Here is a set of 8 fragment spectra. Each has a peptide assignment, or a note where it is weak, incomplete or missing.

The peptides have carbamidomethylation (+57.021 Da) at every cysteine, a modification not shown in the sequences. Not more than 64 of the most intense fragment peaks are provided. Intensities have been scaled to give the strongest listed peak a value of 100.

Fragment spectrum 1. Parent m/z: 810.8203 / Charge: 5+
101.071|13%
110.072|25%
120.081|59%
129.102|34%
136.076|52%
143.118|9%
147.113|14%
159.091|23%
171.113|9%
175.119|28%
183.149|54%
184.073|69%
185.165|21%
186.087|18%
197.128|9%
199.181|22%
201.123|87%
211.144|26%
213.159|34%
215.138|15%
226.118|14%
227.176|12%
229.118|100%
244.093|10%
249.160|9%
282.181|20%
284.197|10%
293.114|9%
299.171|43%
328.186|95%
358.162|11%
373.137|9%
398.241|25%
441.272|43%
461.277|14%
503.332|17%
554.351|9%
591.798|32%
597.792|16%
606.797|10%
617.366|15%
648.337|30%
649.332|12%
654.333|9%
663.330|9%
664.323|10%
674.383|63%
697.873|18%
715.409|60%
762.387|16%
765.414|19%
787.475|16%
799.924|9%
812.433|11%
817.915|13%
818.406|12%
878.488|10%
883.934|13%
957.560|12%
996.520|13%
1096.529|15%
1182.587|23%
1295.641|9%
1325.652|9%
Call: DLVLIPIAFTSDHIETLYELDQEVIGESGHPDTVKR (probable)
Precursor mass error: +0.4 ppm | Precursor neutral mass: 4049.065 Da | Residues the ladder does not order: D1-L2, P6-L20, D21-Q22, G26-E27, S28-H30, P31-D32, T33-K35
Ions assigned:
* 101.071 = Q immonium
* 110.072 = H immonium
* 120.081 = F immonium
* 136.076 = Y immonium
* 143.118 = IG-CO internal
* 171.113 = IG internal
* 175.119 = y1+
* 183.149 = IP-CO internal
* 185.165 = LV-CO internal
* 197.128 = TL-H2O internal
* 199.181 = LI-CO internal
* 201.123 = a2+
* 211.144 = IP internal
* 213.159 = LV internal
* 215.138 = TL internal
* 227.176 = LI internal
* 229.118 = b2+
* 244.093 = DQ internal
* 282.181 = PIA internal
* 293.114 = YE internal
* 328.186 = b3+
* 358.162 = ELD internal
* 373.137 = DQE internal
* 441.272 = b4+
* 503.332 = y4+
* 554.351 = b5+
* 591.798 = y11++
* 648.337 = y12++
* 697.873 = y13++
* 715.409 = y6+
* 762.387 = y14++
* 817.915 = y15-NH3++
* 883.934 = y16++
* 996.520 = y9+
* 1182.587 = y11+

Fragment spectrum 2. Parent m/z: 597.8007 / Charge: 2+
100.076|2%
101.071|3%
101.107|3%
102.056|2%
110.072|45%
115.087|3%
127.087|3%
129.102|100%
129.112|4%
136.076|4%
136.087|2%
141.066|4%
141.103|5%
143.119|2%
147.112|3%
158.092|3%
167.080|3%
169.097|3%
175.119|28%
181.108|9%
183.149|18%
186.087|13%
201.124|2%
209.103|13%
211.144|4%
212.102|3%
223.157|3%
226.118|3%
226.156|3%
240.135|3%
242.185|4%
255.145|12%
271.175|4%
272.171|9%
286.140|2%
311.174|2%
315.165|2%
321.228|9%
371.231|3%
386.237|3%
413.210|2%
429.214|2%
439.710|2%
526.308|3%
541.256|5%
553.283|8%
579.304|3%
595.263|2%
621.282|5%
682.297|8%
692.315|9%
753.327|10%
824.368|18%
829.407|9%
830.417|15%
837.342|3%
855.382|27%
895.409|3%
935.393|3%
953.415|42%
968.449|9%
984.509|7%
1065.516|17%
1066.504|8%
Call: LKEAASYCPR (confident)
Precursor mass error: +0.5 ppm | Precursor neutral mass: 1193.587 Da | Residues the ladder does not order: Y7-C8
Ions assigned:
* 101.107 = K immonium
* 102.056 = E immonium
* 129.112 = R immonium
* 136.076 = Y immonium
* 158.092 = y1-NH3+
* 175.119 = y1+
* 242.185 = b2+
* 255.145 = y2-NH3+
* 272.171 = y2+
* 371.231 = b3+
* 541.256 = y9++
* 595.263 = y4+
* 682.297 = y5+
* 753.327 = y6+
* 824.368 = y7+
* 935.393 = y8-H2O+
* 953.415 = y8+

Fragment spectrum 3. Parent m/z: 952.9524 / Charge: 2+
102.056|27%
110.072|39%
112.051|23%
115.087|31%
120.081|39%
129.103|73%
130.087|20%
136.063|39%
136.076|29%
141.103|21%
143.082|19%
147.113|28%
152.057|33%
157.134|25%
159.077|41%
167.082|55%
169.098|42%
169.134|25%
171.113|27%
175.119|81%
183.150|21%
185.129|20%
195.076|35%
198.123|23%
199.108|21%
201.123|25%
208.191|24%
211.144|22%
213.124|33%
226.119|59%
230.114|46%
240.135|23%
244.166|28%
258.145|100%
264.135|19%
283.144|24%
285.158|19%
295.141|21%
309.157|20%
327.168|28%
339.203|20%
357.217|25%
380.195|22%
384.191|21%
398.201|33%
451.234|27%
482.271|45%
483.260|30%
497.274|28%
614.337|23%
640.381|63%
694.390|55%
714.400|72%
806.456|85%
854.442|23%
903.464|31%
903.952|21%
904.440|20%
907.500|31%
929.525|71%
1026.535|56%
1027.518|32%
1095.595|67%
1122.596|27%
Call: SAVVGSLPS[+79.9663]PPAS[+79.9663]LPTHK (likely); or SAVVGS[+79.9663]LPSPPAS[+79.9663]LPTHK (unlikely)
Precursor neutral mass: 1903.890 Da
Ions assigned (first sequence):
* 110.072 = H immonium
* 129.103 = y1-H2O+
* 130.087 = y1-NH3+
* 147.113 = y1+
* 159.077 = b2+
* 240.135 = b3-H2O+
* 258.145 = b3+
* 339.203 = b4-H2O+
* 357.217 = b4+
* 482.271 = y4+
* 483.260 = b6-H2O+
* 903.952 = precursor-H3PO4++
* 929.525 = y9-H3PO4+

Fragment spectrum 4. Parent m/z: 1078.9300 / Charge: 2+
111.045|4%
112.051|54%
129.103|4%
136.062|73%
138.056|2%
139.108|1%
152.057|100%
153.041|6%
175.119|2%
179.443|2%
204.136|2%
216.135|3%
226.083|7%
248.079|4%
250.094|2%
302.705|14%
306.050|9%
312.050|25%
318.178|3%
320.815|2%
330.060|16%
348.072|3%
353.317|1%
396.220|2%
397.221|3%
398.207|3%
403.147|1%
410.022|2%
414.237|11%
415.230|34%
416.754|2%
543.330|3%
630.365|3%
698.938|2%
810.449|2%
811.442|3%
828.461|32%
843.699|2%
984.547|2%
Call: NS[+79.9663]SSTGNS[+79.9663]DYGVPTSKPNGK (unlikely); or NSS[+79.9663]STGNS[+79.9663]DYGVPTSKPNGK (unlikely); or NSSS[+79.9663]TGNS[+79.9663]DYGVPTSKPNGK (unlikely); or NS[+79.9663]SS[+79.9663]TGNSDYGVPTSKPNGK (unlikely)
Precursor neutral mass: 2155.845 Da
Ions assigned (first sequence):
* 129.103 = y1-H2O+
* 204.136 = y2+
* 318.178 = y3+
* 397.221 = y4-H2O+
* 398.207 = y4-NH3+
* 415.230 = y4+
* 543.330 = y5+
* 630.365 = y6+
* 810.449 = y8-H2O+
* 811.442 = y8-NH3+
* 828.461 = y8+
* 984.547 = y10+

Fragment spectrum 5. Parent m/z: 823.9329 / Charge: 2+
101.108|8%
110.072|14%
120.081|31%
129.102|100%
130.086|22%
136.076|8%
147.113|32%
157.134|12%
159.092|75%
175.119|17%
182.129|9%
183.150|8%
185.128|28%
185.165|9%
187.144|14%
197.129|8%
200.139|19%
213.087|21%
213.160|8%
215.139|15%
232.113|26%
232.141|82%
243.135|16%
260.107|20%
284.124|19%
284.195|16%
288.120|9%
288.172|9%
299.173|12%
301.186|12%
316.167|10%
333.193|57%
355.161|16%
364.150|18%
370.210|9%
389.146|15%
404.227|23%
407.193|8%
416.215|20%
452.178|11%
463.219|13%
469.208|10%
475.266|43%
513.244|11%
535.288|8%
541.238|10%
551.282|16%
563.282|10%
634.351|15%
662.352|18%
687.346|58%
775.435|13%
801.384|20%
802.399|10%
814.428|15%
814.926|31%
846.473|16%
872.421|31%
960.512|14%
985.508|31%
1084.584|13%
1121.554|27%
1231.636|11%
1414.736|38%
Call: KATDFVLANPDAAWK (confident)
Precursor mass error: +2.9 ppm | Precursor neutral mass: 1645.851 Da | Residues the ladder does not order: K1-A2, P10-D11
Ions assigned:
* 101.108 = a1+
* 120.081 = F immonium
* 129.102 = y1-H2O+
* 130.086 = y1-NH3+
* 147.113 = y1+
* 157.134 = LA-CO internal
* 159.092 = W immonium
* 182.129 = b2-H2O+
* 185.128 = LA internal
* 185.165 = VL-CO internal
* 200.139 = b2+
* 213.087 = PD internal
* 213.160 = VL internal
* 284.124 = PDA internal
* 284.195 = VLA internal
* 288.120 = ATD internal
* 299.173 = LAN internal
* 301.186 = b3+
* 316.167 = y2-NH3+
* 333.193 = y2+
* 355.161 = PDAA internal
* 364.150 = TDF internal
* 404.227 = y3+
* 416.215 = b4+
* 463.219 = TDFV internal
* 475.266 = y4+
* 535.288 = a5+
* 541.238 = PDAAW internal
* 563.282 = b5+
* 634.351 = a6+
* 662.352 = b6+
* 687.346 = y6+
* 775.435 = b7+
* 801.384 = y7+
* 814.926 = precursor-H2O++
* 846.473 = b8+
* 872.421 = y8+
* 960.512 = b9+
* 985.508 = y9+
* 1084.584 = y10+
* 1231.636 = y11+

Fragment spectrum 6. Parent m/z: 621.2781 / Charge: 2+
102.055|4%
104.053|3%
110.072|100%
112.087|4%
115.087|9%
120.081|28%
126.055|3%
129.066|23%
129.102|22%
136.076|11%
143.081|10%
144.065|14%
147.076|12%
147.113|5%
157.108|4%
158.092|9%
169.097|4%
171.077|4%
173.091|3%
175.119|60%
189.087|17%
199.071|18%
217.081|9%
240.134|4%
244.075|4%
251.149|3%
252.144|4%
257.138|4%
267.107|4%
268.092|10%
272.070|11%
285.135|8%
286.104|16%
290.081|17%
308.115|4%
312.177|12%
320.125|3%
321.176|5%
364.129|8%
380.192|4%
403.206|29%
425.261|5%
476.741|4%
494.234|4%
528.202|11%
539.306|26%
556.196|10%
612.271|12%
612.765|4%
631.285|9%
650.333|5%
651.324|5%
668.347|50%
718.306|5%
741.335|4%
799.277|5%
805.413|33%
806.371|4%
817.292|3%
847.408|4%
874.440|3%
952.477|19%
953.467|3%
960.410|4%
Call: ECFHENLHR (confident)
Precursor mass error: +0.7 ppm | Precursor neutral mass: 1240.542 Da | Residues the ladder does not order: E1-C2
Ions assigned:
* 102.055 = a1+
* 110.072 = H immonium
* 112.087 = R-NH3 immonium
* 120.081 = F immonium
* 157.108 = y1-H2O+
* 158.092 = y1-NH3+
* 175.119 = y1+
* 251.149 = LH internal
* 257.138 = FH-CO internal
* 267.107 = HE internal
* 272.070 = b2-H2O+
* 285.135 = FH internal
* 290.081 = b2+
* 312.177 = y2+
* 403.206 = y6++
* 425.261 = y3+
* 476.741 = y7++
* 494.234 = HENL internal
* 539.306 = y4+
* 556.196 = b4-H2O+
* 612.271 = precursor-H2O++
* 612.765 = precursor-NH3++
* 650.333 = y5-H2O+
* 651.324 = y5-NH3+
* 668.347 = y5+
* 799.277 = b6-H2O+
* 805.413 = y6+
* 817.292 = b6+
* 952.477 = y7+

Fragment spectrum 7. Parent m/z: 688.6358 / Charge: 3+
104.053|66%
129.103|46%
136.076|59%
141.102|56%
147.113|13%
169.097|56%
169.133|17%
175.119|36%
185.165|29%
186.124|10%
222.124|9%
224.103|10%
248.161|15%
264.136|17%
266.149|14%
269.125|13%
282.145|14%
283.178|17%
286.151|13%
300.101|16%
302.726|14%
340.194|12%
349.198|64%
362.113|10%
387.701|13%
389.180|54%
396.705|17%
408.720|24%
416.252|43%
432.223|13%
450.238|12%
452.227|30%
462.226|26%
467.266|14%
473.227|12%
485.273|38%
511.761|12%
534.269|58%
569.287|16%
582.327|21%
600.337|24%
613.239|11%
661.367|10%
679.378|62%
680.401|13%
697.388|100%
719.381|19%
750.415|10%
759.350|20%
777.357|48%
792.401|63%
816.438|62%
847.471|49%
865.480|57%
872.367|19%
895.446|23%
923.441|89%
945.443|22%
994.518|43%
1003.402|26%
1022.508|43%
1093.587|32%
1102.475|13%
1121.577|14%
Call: [-17.0265]-QGMTSPVGY[+79.9663]YTPGKPFDR (unlikely); or [-17.0265]-QGMTSPVGYYT[+79.9663]PGKPFDR (unlikely); or [-17.0265]-QGMTSPVGYY[+79.9663]TPGKPFDR (unlikely); or [-17.0265]-QGMTS[+79.9663]PVGYYTPGKPFDR (unlikely)
Precursor neutral mass: 2062.886 Da
Ions assigned (first sequence):
* 104.053 = M immonium
* 136.076 = Y immonium
* 175.119 = y1+
* 300.101 = b3+
* 408.720 = y7++
* 450.238 = y8-H2O++
* 534.269 = y4+
* 719.381 = y6+
* 816.438 = y7+

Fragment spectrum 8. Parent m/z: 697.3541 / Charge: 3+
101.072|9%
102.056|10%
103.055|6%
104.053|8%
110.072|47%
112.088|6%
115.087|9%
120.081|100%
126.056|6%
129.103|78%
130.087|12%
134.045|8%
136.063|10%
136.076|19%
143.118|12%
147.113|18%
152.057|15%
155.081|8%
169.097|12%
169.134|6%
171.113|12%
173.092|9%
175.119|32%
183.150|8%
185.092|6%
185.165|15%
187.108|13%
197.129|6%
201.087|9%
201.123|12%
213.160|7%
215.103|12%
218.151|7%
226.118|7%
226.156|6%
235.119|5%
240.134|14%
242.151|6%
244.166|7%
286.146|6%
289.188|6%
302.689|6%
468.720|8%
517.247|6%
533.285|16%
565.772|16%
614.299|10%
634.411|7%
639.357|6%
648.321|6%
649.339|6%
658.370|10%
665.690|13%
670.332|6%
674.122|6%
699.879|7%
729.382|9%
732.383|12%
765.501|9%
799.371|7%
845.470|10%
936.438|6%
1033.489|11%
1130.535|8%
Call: RIS[+79.9663]LVTIPPPHEAEAHSR (probable)
Precursor mass error: -3.1 ppm | Precursor neutral mass: 2089.040 Da | Residues the ladder does not order: R1-V5, T6-I7, A13-S17
Ions assigned:
* 102.056 = E immonium
* 110.072 = H immonium
* 112.088 = R-NH3 immonium
* 175.119 = y1+
* 468.720 = y8++
* 517.247 = y9++
* 565.772 = y10++
* 614.299 = y11++
* 649.339 = b5+
* 670.332 = y6+
* 732.383 = b6-H2O+
* 765.501 = b7-H3PO4+
* 799.371 = y7+
* 845.470 = b7-H2O+
* 936.438 = y8+
* 1033.489 = y9+
* 1130.535 = y10+

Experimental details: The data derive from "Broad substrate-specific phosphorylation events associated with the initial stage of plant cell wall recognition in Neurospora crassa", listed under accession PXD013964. Sample organism: Neurospora crassa. Proteins were cut into peptides with trypsin. Acquisition instrument: Q Exactive.